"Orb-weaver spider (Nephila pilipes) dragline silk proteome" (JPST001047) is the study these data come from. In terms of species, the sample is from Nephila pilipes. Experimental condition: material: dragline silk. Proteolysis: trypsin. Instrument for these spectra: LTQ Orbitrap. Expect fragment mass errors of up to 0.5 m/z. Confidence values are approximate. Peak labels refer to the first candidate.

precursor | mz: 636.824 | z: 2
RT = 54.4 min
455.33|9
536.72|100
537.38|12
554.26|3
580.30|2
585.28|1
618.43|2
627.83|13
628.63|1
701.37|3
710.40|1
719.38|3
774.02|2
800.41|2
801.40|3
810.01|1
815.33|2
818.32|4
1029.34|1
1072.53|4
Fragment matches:
y4: 455.33
y9: 1072.53
y9++: 536.72
y10++: 580.30
b6: 719.38
b7: 818.32
b7-NH3: 801.40
precursor-H2O++: 627.83
Sequence: LSPC[Carbamidomethyl]NFVPNPK, confident, 99%
Modifications: carbamidomethylation on C4
Explained intensity: 82%
Measured neutral mass: 1271.633 Da
Specificity: one end was not made by the enzyme